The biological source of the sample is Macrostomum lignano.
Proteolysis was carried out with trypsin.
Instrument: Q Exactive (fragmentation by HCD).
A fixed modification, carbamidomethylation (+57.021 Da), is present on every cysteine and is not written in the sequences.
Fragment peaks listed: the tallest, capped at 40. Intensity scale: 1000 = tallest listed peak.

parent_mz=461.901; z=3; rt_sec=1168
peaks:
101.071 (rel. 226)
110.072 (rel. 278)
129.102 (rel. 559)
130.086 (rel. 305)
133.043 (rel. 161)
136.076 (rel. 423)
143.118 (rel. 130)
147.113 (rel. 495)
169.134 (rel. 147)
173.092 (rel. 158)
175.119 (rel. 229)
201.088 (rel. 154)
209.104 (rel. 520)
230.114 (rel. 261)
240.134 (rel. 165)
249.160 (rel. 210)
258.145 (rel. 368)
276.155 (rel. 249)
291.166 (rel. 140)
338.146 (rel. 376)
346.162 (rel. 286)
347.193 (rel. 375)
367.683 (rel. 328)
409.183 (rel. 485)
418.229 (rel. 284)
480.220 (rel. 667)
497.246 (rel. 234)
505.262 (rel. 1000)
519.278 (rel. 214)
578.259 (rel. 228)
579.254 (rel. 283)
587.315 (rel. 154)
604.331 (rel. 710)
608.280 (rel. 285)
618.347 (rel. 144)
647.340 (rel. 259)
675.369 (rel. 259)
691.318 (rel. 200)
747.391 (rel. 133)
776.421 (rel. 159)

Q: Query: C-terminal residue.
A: Lysine, i.e. K.

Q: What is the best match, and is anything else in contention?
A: AHEAAQTAVSAAEK
Est. probability: 99%

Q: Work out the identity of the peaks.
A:
147.113  y1
276.155  y2
347.193  y3
418.229  y4
505.262  y5
604.331  y6
675.369  y7
776.421  y8
209.104  b2
338.146  b3
409.183  b4
480.220  b5
608.280  b6
129.102  y1-H2O
130.086  y1-NH3
258.145  y2-H2O
691.318  b7-H2O
346.162  b7-H2O++
173.092  internal TA
201.088  internal EA
230.114  internal QT
101.071  Imm-Q
110.072  Imm-H